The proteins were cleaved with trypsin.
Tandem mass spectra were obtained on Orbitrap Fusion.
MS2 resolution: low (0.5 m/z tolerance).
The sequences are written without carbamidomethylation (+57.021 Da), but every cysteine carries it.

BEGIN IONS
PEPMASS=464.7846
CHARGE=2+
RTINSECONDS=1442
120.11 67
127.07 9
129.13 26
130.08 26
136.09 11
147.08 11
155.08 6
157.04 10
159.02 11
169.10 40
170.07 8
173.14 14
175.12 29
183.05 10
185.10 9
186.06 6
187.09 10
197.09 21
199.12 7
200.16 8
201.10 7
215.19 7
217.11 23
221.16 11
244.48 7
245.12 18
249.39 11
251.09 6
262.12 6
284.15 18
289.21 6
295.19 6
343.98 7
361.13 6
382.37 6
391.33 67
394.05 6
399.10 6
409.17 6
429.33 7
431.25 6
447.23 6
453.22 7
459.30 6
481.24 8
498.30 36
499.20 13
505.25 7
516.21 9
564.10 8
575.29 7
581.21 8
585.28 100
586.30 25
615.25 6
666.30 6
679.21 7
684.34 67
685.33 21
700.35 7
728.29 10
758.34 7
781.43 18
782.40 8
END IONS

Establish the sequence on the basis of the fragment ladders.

Precursor m/z 464.7846 at 2+ works out to 927.555 Da neutral mass.

y series, C-terminal residue first, counted from water plus a proton (19.018):
y1 175.12: +156.10 = R
y? 498.30: +323.18 = a gap, perhaps C(+57.02) + Y, or H + W
y? 585.28: +86.98 = S
y? 684.34: +99.06 = V
y? 781.43: +97.09 = P
Step from the final y ion to the whole peptide (MH+): 147.13 = F

b ladder as read from the N-terminus, with a proton (1.007) as the base:
b2 245.12: +244.11 = a gap, perhaps D + E, or F + P, or L/I + M, or M(+15.99) + P
b? 431.25: +186.13 = a gap, perhaps W, or A + D, or E + G, or S + V

Partial sequence: FPVS[323.18]R.

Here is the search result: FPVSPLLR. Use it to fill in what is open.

- PLL: calculated 323.221, observed 323.18
The whole peptide comes to 927.554 Da, against 927.555 measured.

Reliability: high, 99%
Ion assignments: y(5) = 585.28, y(6) = 684.34, y(7)++ = 391.33, y(4) = 498.30, y(1) = 175.12, y(5) isotope = 586.30, a(2) = 217.11, y(6) isotope = 685.33, b(2) = 245.12, y(7) = 781.43, y(4) isotope = 499.20, y(1)-H2O = 157.04, y(4)-NH3 = 481.24, y(7) isotope = 782.40, b(4) = 431.25, y(6)-H2O = 666.30